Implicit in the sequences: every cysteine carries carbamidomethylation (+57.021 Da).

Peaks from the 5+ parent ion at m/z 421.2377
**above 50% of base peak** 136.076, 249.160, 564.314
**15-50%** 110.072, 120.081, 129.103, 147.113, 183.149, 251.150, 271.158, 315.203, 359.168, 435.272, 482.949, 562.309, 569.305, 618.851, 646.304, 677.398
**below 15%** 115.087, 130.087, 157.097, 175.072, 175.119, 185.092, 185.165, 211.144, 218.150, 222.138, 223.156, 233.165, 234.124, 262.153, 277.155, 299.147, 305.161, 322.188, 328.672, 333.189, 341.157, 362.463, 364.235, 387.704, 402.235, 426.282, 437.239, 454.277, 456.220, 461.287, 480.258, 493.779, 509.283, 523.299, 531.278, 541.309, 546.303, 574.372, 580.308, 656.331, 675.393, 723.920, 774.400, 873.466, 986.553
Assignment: DSRPLSPILHIVKDESPAK, confident, 99%
Theoretical neutral mass: 2101.1532 Da
Protein match: Protein transport protein Sec24B (SEC24B, O95487)
Location: 1219-1237
Organism: Homo sapiens
Marked peaks: 359.168 -> b3+, 482.949 -> y13+++, 129.103 -> y1-H2O+, 569.305 -> b5+, 562.309 -> y10++, 110.072 -> H immonium, 618.851 -> y11++, 147.113 -> y1+, 315.203 -> y3+, 646.304 -> y6+, 774.400 -> y7+, 461.287 -> int(PILH), 541.309 -> a5+, 364.235 -> int(ILH), 130.087 -> y1-NH3+, 675.393 -> y12++, 873.466 -> y8+, 986.553 -> y9+, 402.235 -> y4+, 454.277 -> int(SRPL), 175.072 -> a2+, 723.920 -> y13++, 531.278 -> y5+, 574.372 -> int(PILHI), 456.220 -> b4+, 328.672 -> b6++, 341.157 -> b3-H2O+, 387.704 -> y7++, 218.150 -> y2+, 437.239 -> y8++, 656.331 -> b6+, 493.779 -> y9++

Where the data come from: The sample derives from Homo sapiens. Sample conditions: material: bladder tissue; method: LC-MS/MS, Q Exactive HF. The proteins underwent trypsin digestion. Fragmentation was done with HCD.